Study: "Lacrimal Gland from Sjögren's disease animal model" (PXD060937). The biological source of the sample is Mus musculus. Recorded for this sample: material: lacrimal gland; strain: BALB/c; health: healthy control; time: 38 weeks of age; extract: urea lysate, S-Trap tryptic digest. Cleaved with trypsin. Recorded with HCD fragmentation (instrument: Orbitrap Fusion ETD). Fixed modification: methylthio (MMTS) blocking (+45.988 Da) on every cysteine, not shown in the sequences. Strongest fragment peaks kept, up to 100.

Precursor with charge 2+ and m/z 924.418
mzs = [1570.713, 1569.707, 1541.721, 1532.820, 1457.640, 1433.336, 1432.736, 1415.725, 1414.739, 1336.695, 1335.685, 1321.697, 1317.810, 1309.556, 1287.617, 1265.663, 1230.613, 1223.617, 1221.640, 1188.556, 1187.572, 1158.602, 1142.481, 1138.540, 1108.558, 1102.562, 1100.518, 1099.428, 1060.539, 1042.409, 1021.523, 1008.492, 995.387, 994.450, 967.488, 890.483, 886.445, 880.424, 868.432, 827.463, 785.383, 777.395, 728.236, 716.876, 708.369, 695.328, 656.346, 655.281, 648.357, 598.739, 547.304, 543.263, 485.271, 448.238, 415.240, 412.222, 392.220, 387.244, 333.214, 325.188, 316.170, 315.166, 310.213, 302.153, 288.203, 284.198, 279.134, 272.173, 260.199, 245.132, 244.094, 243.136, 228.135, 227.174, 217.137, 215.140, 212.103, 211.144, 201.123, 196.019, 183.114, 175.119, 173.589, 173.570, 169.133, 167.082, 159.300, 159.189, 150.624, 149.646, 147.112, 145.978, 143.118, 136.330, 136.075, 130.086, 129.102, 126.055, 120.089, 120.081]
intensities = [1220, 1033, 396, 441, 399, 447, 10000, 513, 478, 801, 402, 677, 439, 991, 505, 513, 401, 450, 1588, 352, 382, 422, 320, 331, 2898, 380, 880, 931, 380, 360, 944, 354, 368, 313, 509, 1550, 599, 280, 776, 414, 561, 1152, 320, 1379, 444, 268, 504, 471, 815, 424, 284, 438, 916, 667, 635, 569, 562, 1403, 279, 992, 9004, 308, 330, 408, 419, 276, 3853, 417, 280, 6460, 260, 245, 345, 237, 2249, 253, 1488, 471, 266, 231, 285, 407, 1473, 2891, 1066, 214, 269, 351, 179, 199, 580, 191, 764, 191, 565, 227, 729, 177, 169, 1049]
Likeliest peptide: KGEPGPPDCDGPLFLPY
Reliability: probable
Mods: only the fixed ones
Monoisotopic mass: 1846.8270 Da
Share of listed intensity explained: 14%
Cleavages seen: 7 of 16
Species: Mus musculus
Cleavage: one end was not made by the enzyme
Stretches of unproven order: K1-E3, G5-G11, P16-Y17
Interpreted peaks: {"imm(F)": 120.081, "imm(Y)": 136.075, "y(2)": 279.134, "b(3)": 315.166, "y(3)": 392.220, "b(4)": 412.222, "b(12)(2+)": 598.739, "b(13)(2+)": 655.281, "b(11)": 1099.428, "b(13)": 1309.556, "a(15)": 1541.721, "b(15)": 1569.707, "b(15) isotope": 1570.713}